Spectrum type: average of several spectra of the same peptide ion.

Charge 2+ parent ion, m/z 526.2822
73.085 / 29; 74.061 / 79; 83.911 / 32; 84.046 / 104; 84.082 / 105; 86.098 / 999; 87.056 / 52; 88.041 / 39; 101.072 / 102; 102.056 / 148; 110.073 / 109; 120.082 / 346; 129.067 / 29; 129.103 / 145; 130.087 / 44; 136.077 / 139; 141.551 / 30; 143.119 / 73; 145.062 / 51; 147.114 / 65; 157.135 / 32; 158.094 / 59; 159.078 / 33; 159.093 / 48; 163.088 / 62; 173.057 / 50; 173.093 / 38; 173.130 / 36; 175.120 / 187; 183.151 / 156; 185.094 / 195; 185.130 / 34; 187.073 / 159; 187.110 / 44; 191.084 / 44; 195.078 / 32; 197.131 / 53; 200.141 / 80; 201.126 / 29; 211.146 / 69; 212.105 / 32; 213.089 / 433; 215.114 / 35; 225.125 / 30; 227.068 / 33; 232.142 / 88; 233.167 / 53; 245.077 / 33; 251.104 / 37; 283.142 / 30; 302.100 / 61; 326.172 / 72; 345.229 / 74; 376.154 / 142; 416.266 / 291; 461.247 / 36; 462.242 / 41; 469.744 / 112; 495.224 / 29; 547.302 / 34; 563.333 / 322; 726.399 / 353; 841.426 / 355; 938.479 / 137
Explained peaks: 175.120 y1 | 232.142 y2 | 345.229 y3 | 416.266 y4 | 563.333 y5 | 726.399 y6 | 841.426 y7 | 938.479 y8 | 469.744 y8(2+) | 211.146 b2 | 326.172 b3 | 158.094 y1-NH3 | 215.114 y2-NH3 | 183.151 a2 | 157.135 internal-AI-CO | 185.094 internal-PD-CO | 185.130 internal-AI | 213.089 internal-PD | 376.154 internal-PDY | 86.098 Imm-L/I | 88.041 Imm-D | 120.082 Imm-F | 136.077 Imm-Y
Possible peptides:
  LPDYFAIGR (weak, 55%)
  LPN(deam)YFAIGR (very weak, 35%)

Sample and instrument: This one is from Escherichia coli. MS/MS fragmentation: HCD.